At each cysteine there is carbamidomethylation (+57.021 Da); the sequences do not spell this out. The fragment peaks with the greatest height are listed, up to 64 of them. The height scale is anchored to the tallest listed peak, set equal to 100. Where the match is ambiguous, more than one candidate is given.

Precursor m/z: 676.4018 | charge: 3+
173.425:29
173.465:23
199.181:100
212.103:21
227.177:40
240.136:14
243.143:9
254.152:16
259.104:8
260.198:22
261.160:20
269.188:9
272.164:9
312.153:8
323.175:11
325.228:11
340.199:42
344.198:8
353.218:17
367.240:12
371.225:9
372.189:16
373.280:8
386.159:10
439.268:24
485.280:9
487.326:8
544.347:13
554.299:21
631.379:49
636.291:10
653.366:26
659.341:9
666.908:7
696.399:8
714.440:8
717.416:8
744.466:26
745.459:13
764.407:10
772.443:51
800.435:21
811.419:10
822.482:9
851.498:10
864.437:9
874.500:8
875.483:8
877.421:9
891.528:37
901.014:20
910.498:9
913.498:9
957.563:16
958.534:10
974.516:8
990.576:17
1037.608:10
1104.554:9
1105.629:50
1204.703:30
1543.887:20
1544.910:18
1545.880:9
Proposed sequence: ILGTVPNKVDVFLSGNIIK
Confidence: 0.99
Other contenders: -
Modified residues: none | Calculated monoisotopic mass: 2026.1827 Da | Mass error: +0.4 ppm | Cleavages seen: 14 of 18 | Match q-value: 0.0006 | Order taken from the database: G3-V5, P6-N7, I18-K19
Identified fragments: 199.181 [a2], 772.443 [y14²⁺], 1105.629 [y10], 631.379 [y6], 340.199 [int. PNK], 227.177 [b2], 891.528 [y8], 1204.703 [y11], 653.366 [int. PNKVDV], 744.466 [y7], 439.268 [int. VPNK], 260.198 [y2], 212.103 [int. PN], 554.299 [int. PNKVD], 1543.887 [y14], 901.014 [y17²⁺], 261.160 [int. FL], 372.189 [int. LSGN], 957.563 [y18²⁺], 544.347 [y5], 367.240 [b4-H2O], 1037.608 [b10], 874.500 [y8-NH3], 259.104 [int. SGN], 373.280 [y3], 487.326 [y4], 666.908 [y12²⁺]

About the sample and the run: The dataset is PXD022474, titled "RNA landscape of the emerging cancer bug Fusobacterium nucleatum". The sample is from Fusobacterium nucleatum subsp. nucleatum ATCC 23726. Conditions of this sample: strain: ATCC 23726. Proteolysis: trypsin. Note that the data were acquired on Orbitrap Fusion with HCD fragmentation.